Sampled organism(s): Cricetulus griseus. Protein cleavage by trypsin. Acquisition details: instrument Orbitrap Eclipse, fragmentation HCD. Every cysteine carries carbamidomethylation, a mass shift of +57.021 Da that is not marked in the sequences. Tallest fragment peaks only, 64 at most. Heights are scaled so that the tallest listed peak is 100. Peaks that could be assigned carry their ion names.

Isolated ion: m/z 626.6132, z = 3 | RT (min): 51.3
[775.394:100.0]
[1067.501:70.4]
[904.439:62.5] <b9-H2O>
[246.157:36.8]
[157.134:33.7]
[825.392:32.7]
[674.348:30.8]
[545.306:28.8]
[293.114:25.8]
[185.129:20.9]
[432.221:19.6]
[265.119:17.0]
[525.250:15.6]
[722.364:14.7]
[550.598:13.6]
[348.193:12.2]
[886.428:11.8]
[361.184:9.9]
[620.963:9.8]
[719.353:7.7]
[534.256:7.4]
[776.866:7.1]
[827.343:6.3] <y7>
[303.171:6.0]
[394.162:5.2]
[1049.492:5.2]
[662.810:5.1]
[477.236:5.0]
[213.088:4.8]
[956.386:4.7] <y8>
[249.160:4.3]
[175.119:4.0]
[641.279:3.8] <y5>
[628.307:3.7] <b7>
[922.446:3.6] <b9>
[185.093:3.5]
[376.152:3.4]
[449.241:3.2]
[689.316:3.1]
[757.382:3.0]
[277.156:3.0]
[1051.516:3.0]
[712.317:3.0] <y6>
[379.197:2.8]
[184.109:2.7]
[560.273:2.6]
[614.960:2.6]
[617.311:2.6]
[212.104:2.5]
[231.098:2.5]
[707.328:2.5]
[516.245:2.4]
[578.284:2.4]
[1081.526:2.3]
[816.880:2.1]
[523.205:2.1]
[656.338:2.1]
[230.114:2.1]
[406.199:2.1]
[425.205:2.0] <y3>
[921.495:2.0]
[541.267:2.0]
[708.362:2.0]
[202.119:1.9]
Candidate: KGQEAGGFFEDASEYDK, probability 0.90
Formula: C82H116N20O31
Monoisotopic mass: 1876.8115 Da
Mass error: +3.3 ppm
Share of listed intensity explained: 12%
Cleavages seen: 6 of 16
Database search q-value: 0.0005
Taxon: Cricetulus griseus
Observed mass: 1876.818 Da
Stretches of unproven order: K1-G7, S13-E14, Y15-K17
Looks chimeric with: ALYETELADAR, 2+, precursor 626.32. Ions: 175.119 -> y1, 185.129 -> b2, 246.157 -> y2, 348.193 -> b3, 361.184 -> y3, 432.221 -> y4, 477.236 -> b4, 545.306 -> y5, 578.284 -> b5, 674.348 -> y6, 707.328 -> b6, 775.394 -> y7, 1067.501 -> y9